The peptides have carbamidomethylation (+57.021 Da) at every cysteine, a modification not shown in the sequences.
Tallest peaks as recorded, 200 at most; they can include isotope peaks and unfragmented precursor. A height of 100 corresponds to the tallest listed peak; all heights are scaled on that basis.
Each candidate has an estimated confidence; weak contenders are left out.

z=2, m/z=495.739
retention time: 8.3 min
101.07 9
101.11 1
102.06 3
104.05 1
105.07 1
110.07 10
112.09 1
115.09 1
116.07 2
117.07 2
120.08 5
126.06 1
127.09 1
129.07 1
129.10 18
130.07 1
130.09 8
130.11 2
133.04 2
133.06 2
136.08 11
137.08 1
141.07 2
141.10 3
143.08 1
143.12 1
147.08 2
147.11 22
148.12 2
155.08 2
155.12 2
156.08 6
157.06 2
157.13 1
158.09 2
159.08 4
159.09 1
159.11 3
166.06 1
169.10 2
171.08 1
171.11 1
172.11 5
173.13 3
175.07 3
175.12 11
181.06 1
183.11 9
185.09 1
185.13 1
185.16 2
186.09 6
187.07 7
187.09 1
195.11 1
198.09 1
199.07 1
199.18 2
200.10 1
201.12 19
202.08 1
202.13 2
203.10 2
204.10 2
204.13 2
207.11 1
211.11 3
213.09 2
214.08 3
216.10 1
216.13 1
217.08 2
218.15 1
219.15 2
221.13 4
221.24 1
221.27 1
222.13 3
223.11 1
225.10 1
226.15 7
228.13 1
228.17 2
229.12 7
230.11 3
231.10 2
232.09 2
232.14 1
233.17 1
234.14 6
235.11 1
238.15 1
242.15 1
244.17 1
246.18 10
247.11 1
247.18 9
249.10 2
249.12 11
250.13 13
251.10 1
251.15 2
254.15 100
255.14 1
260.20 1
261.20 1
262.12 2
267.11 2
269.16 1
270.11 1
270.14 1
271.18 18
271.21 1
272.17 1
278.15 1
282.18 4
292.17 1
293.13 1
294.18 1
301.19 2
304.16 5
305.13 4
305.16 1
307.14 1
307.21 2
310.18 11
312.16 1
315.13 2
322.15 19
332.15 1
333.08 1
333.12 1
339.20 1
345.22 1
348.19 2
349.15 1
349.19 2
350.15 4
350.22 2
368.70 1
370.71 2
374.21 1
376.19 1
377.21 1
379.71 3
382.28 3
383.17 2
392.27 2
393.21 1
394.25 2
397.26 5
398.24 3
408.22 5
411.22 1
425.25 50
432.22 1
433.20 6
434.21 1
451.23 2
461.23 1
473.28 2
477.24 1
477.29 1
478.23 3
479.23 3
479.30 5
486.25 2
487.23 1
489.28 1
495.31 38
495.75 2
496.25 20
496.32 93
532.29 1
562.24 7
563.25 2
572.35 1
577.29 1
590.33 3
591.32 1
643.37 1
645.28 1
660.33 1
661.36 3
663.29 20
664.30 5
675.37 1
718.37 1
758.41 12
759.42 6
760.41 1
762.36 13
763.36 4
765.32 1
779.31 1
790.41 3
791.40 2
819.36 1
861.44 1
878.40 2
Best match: EVVTEEER
Chance of being right: 99%
Other contenders: none in contention
Modified residues: none; Molecular formula: C40H67N11O18; Theoretical neutral mass: 989.4666 Da; Matched intensity: 14%; Bond coverage: 6 of 7; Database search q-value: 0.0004; Order not shown by the fragments: E1-V2
Assignments:
ion	m/z
y1	175.12
y2	304.16
y3	433.20
y4	562.24
y5	663.29
y5++	332.15
y6	762.36
b2	229.12
y1-NH3	158.09
y5-H2O	645.28
b2-H2O	211.11
b3-H2O	310.18
b4-H2O	411.22
a1	102.06
a2	201.12
parent-NH3++	487.23
imm R-NH3	112.09
a2 isotope	202.13
y2 isotope	305.16
y3 isotope	434.21
y4 isotope	563.25
y5 isotope	664.30
y6 isotope	763.36

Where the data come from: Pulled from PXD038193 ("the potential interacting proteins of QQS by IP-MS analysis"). Organism(s): Arabidopsis thaliana. The proteins underwent trypsin digestion. Fragment spectra were generated by HCD and measured on LTQ.